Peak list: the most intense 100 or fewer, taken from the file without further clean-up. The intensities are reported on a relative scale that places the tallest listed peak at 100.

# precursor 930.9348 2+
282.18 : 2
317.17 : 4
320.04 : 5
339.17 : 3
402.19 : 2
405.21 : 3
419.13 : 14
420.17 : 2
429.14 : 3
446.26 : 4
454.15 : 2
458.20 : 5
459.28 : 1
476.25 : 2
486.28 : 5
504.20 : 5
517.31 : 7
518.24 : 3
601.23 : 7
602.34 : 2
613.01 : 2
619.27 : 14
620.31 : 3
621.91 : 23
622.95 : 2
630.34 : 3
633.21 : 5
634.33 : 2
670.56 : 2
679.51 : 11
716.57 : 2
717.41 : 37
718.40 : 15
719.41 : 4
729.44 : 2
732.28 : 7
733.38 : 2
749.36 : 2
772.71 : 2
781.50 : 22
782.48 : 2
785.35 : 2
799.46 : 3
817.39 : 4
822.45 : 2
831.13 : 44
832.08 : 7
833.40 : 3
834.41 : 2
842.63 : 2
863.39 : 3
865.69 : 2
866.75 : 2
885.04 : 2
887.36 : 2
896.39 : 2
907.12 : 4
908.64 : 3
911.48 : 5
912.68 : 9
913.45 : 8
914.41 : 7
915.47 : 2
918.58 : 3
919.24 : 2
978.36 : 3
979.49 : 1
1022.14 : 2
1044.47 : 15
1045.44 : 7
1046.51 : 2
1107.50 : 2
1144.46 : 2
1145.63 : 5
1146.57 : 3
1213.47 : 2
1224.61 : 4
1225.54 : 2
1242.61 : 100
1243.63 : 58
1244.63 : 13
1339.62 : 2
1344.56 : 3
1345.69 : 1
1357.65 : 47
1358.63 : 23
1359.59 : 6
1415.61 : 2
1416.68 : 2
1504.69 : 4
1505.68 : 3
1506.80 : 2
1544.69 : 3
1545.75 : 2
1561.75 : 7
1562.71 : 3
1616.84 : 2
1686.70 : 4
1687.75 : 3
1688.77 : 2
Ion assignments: y3 +AAR (317.17) | y4 +E (446.26) | y5 +A (517.31) | y6 +L (630.34) | y7 +S (717.41) | y10 +DPD (1044.47) | y11 +T (1145.63) | y12 +P (1242.61) | y12²⁺ (621.91) | y13 +D (1357.65) | y13²⁺ (679.51) | y14 +F (1504.69) | y15 +G (1561.75) | y15²⁺ (781.50) | y16²⁺ +V (831.13) | b5 (504.20) | b6 +D (619.27) | b8 +PT (817.39) | b11 +DPD (1144.46) | b13 +SL (1344.56) | b14 +A (1415.61) | b17 +EAA (1686.70) | y4-NH3 (429.14) | y9-H2O (911.48) | y12-H2O (1224.61) | b4-H2O (339.17) | b5-H2O (486.28) | b6-H2O (601.23) | b8-H2O (799.46) | y5 iso1 (518.24) | b6-H2O iso1 (602.34) | b6 iso1 (620.31) | y7 iso1 (718.40) | y10 iso1 (1045.44) | y11 iso1 (1146.57) | y12 iso1 (1243.63) | b13 iso1 (1345.69) | y13 iso1 (1358.63) | b14 iso1 (1416.68) | y14 iso1 (1505.68) | y15 iso1 (1562.71) | b17 iso1 (1687.75)
Proposed peptide: EAVGFDPTDPDSLAEAAR (0.99)
Mods: none
Calculated mass: 1859.8537 Da
Precursor error: +0.7 ppm
Matched intensity: 74%
Bond coverage: 13 of 17
Precursor neutral mass: 1859.855 Da

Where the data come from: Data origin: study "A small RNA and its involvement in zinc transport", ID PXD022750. The sample comes from Haloferax volcanii. Recorded for this sample: strain: H66; genotype: wild type; material: cells; extract: cytosolic fraction; medium: Hv-Ca medium with uracil; time: exponential phase (OD650 0.6-0.74). Enzyme used for proteolysis: trypsin. The instrument in this experiment was LTQ Orbitrap Velos; ions were fragmented by CID. Fragment masses are of low resolution, good to about 0.5 m/z.